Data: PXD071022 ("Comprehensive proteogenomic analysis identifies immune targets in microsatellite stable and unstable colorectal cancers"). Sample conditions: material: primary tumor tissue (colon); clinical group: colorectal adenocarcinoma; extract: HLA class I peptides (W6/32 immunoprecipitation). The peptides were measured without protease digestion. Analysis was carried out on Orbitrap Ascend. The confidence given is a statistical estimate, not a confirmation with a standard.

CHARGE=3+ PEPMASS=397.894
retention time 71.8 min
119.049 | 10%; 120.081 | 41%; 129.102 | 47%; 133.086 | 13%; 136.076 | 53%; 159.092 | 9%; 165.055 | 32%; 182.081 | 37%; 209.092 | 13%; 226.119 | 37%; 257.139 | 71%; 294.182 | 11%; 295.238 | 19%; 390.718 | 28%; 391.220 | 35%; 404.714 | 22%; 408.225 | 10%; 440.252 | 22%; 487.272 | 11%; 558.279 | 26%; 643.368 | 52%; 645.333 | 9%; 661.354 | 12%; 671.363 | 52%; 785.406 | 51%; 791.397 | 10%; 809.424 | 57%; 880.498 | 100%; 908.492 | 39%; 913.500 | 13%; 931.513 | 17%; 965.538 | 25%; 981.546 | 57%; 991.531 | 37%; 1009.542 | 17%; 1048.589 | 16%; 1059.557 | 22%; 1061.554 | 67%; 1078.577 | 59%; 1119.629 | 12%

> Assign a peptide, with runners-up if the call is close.
ISRQWLNKF 0.99

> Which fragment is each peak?
m/z 294.182: y2
m/z 408.225: y3
m/z 1078.577: y8
m/z 671.363: b5
m/z 1061.554: y8-NH3
m/z 643.368: a5
m/z 558.279: internal SRQW
m/z 120.081: F immonium
m/z 159.092: W immonium

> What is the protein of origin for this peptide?
Ubiquitin carboxyl-terminal hydrolase 33 (USP33, Q8TEY7), residues 742 to 750.

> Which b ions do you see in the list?
b5.

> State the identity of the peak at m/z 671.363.
You are looking at b5 at m/z 671.363, which corresponds to the first 5 residues (ISRQW), charge 1+.